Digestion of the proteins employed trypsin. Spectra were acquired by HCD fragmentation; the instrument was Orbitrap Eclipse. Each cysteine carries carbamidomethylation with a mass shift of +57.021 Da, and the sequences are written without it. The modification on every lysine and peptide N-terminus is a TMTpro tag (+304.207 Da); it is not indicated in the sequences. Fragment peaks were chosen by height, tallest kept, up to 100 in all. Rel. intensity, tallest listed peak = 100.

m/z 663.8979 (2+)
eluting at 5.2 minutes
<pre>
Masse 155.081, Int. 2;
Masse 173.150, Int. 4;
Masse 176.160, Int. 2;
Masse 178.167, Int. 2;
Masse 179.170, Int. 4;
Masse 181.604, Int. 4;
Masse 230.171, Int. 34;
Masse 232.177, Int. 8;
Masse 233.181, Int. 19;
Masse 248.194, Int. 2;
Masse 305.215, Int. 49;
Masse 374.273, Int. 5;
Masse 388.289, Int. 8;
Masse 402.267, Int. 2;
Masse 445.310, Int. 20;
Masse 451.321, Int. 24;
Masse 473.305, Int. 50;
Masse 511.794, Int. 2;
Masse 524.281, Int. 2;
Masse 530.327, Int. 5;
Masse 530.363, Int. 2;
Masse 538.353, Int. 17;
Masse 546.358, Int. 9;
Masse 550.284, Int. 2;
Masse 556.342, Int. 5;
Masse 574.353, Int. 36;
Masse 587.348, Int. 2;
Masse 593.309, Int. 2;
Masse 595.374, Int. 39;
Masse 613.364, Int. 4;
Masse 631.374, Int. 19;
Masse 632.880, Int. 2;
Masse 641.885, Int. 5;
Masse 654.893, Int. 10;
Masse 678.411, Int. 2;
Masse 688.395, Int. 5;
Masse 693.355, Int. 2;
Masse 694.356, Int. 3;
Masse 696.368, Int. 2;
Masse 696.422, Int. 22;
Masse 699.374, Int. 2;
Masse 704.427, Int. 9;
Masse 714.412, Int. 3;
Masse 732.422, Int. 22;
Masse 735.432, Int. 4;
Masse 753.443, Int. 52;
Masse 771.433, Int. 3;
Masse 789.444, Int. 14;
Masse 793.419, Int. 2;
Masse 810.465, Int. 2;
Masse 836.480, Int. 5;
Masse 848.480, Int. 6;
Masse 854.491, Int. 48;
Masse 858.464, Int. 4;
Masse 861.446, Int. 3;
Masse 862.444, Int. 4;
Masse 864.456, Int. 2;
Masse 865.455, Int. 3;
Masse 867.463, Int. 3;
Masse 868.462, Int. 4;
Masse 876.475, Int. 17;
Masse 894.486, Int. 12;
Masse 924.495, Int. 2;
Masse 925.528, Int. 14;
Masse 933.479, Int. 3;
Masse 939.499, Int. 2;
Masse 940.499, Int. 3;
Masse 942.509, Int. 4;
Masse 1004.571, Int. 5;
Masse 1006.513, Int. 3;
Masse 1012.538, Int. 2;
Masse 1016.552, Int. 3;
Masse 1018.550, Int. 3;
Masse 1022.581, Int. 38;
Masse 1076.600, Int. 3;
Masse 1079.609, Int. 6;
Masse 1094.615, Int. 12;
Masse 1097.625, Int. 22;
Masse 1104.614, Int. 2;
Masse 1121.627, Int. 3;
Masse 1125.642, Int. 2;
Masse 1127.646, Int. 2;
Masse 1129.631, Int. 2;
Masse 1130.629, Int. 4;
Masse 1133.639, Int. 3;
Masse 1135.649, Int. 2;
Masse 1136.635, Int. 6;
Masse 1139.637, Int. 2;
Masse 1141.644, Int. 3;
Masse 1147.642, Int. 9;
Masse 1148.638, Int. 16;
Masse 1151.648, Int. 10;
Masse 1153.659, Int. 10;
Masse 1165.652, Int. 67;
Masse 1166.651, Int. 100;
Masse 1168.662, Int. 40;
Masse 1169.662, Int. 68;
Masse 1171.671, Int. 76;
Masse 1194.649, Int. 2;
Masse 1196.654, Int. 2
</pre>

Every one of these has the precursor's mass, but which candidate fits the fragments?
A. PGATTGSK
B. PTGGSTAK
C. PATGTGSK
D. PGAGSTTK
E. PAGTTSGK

The peptide is PATGTGSK (C).

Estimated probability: 0.99
What each peak is: 753.443 = y5; 473.305 = b2; 305.215 = tag ion; 854.491 = y6; 595.374 = y3; 574.353 = b3; 451.321 = y1; 696.422 = y4; 732.422 = b5; 445.310 = a2; 631.374 = b4; 876.475 = b7; 538.353 = y2; 789.444 = b6; 925.528 = y7; 654.893 = p-H2O²⁺; 546.358 = a3; 704.427 = a5; 848.480 = a7; 556.342 = b3-H2O; 836.480 = y6-H2O; 374.273 = a1; 613.364 = b4-H2O; 858.464 = b7-H2O; 735.432 = y5-H2O; 771.433 = b6-H2O; 714.412 = b5-H2O; 678.411 = y4-H2O; 402.267 = b1